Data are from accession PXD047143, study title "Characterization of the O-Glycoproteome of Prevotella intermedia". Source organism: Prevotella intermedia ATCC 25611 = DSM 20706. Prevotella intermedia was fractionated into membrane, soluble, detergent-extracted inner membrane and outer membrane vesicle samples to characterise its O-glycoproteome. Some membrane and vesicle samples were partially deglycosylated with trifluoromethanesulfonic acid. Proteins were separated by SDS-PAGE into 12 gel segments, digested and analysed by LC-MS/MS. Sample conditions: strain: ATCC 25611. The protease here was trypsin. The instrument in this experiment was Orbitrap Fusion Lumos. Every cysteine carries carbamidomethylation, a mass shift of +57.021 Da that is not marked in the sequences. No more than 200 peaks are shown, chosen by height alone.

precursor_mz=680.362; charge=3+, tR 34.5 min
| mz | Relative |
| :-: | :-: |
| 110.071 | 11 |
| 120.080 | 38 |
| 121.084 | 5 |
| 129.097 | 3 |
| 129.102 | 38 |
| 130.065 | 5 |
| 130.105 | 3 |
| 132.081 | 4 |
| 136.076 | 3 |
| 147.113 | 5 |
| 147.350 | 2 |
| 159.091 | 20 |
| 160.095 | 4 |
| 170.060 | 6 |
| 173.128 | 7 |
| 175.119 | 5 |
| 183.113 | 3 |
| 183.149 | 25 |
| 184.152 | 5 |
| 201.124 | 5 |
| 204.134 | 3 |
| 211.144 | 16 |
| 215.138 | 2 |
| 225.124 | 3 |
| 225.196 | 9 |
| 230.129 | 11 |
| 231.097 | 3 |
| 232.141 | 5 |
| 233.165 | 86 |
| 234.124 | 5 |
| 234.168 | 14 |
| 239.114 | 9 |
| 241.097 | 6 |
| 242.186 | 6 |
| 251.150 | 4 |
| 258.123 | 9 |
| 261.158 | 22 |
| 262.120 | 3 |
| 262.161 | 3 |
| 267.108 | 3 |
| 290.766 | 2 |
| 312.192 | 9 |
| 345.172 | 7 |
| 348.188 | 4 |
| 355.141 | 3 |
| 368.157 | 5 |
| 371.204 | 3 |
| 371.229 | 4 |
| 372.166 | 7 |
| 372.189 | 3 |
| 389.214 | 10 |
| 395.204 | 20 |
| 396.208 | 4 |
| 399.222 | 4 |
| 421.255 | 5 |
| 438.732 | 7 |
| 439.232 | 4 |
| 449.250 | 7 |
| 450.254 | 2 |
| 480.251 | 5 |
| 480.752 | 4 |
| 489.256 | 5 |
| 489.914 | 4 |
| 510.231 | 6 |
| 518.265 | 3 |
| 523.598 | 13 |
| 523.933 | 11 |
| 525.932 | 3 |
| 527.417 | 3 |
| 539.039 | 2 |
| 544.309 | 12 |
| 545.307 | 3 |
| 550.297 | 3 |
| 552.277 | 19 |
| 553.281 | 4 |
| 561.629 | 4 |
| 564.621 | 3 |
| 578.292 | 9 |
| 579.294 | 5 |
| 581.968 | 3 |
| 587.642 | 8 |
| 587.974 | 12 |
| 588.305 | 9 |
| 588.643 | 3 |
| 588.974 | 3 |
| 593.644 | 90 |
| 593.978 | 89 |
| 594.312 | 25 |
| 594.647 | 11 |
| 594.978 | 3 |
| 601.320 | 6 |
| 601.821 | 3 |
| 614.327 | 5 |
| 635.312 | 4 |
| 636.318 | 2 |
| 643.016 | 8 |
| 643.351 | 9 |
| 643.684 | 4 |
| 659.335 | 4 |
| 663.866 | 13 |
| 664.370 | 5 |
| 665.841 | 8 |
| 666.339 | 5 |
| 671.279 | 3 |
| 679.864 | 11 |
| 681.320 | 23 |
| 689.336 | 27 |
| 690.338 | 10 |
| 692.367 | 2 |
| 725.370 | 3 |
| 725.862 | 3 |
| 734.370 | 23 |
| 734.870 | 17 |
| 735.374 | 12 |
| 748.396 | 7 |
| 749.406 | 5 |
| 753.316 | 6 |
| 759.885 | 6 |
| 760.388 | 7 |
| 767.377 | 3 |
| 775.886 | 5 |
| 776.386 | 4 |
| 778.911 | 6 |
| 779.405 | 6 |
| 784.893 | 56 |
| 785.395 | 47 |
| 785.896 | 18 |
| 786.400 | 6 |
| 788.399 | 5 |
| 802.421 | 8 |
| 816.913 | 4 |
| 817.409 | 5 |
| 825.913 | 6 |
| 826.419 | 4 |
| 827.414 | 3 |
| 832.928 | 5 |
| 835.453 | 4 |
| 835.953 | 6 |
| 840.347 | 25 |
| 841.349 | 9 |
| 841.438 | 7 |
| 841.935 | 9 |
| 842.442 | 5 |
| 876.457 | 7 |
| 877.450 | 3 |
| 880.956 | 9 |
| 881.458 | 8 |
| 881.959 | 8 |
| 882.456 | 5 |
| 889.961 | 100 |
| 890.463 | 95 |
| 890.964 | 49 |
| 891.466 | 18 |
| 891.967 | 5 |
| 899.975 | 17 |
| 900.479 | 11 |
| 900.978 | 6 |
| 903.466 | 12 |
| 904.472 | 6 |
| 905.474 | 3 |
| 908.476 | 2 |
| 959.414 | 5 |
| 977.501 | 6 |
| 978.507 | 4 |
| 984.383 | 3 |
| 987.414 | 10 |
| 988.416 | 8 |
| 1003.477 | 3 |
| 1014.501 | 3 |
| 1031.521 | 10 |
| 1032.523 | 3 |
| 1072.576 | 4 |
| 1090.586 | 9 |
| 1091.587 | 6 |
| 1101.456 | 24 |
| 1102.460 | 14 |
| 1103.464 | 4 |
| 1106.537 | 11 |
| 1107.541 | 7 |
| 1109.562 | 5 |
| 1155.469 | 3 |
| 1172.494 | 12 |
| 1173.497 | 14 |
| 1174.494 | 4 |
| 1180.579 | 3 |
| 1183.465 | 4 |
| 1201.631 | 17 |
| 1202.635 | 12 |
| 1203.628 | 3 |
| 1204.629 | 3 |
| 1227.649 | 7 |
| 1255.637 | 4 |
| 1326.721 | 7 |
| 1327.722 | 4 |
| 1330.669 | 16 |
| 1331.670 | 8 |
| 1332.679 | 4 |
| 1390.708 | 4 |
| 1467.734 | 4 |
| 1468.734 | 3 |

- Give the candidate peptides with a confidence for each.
  1) FIPITHEGLQTLHYQGGK	very high, 99%

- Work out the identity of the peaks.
  889.961 (b15^2), 890.463 (b15^2 isotope), 593.644 (y16^3), 593.978 (y16^3 isotope), 233.165 (a2), 784.893 (y14^2), 890.964 (b15^2 2nd isotope), 785.395 (y14^2 isotope), 120.080 (imm. F), 129.102 (y1-H2O), 689.336 (y6), 594.312 (y16^3 2nd isotope), 183.149 (internal-IP-CO), 734.370 (y13^2), 261.158 (b2), 552.277 (y5), 891.466 (b15^2 3rd isotope), 785.896 (y14^2 2nd isotope), 734.870 (y13^2 isotope), 1201.631 (y11), 1330.669 (y12), 211.144 (internal-IP), 234.168 (a2 isotope), 903.466 (y8), 735.374 (y13^2 2nd isotope), 1202.635 (y11 isotope), 110.071 (imm. H), 594.647 (y16^3 3rd isotope), 690.338 (y6 isotope), 1031.521 (y9), 389.214 (y4), 841.935 (y15^2 isotope), 578.292 (internal-PITHE), 880.956 (b15-H2O^2), 312.192 (internal-PIT), 239.114 (internal-TH), 802.421 (y7), 665.841 (y12^2), 881.458 (b15-H2O^2 isotope), 1331.670 (y12 isotope), 881.959 (b15-H2O^2 2nd isotope), 345.172 (y6^2), 841.438 (y15^2), 449.250 (internal-PITH), 601.320 (y11^2), 786.400 (y14^2 3rd isotope), 904.472 (y8 isotope), 121.084 (imm. F isotope), 882.456 (b15-H2O^2 3rd isotope), 368.157 (internal-THE), 842.442 (y15^2 2nd isotope), 184.152 (internal-IP-CO isotope), 775.886 (y14-H2O^2), 832.928 (y15-NH3^2), 666.339 (y12^2 isotope), 147.113 (y1), 579.294 (internal-PITHE isotope), 635.312 (internal-PITHEG), 1332.679 (y12 2nd isotope), 776.386 (y14-H2O^2 isotope), 251.150 (internal-LH), 1467.734 (y13), 553.281 (y5 isotope), 372.189 (y4-NH3), 204.134 (y2), 1203.628 (y11 2nd isotope), 1204.629 (y11 3rd isotope), 1468.734 (y13 isotope), 905.474 (y8 2nd isotope), 371.204 (y4-H2O), 267.108 (internal-HE), 1032.523 (y9 isotope), 725.862 (y13-NH3^2), 130.105 (y1-H2O isotope), 1014.501 (y9-NH3), 136.076 (imm. Y), 262.161 (b2 isotope), 725.370 (y13-H2O^2), 601.821 (y11^2 isotope), 636.318 (internal-PITHEG isotope), 215.138 (internal-IT), 450.254 (internal-PITH isotope)
Probable second peptide in the scan: WANFSNEDYGR (2+), giving 175.119 (y1), 232.141 (y2), 258.123 (b2), 372.166 (b3), 395.204 (y3), 510.231 (y4), 753.316 (y6), 840.347 (y7), 987.414 (y8), 1101.456 (y9), 1172.494 (y10)